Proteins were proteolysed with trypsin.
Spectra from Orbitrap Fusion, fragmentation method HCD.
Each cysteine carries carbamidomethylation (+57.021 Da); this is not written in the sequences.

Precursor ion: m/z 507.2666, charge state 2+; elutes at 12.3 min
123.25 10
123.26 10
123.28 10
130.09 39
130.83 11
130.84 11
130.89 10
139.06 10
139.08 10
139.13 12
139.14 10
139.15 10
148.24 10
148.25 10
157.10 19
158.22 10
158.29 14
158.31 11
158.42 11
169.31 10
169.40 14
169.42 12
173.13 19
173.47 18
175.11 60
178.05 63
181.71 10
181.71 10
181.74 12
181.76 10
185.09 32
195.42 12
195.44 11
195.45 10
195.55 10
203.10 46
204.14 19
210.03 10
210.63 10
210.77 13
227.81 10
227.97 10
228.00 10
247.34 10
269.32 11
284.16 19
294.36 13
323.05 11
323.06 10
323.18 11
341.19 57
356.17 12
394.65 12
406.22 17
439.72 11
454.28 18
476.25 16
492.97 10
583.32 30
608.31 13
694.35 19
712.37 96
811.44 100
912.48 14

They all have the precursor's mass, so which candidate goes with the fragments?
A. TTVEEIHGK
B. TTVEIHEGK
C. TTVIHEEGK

A
Matched b and y ions: 9 for A, 7 for B and 6 for C.

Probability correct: 99%
Identified fragments: 204.14 y(2) +GK, 341.19 y(3) +H, 454.28 y(4) +I, 583.32 y(5) +E, 712.37 y(6) +E, 811.44 y(7) +V, 406.22 y(7)^2+, 912.48 y(8) +T, 203.10 b(2) +TT, 130.09 y(1)-17, 323.18 y(3)-18, 694.35 y(6)-18, 185.09 b(2)-18, 284.16 b(3)-18, 175.11 a(2)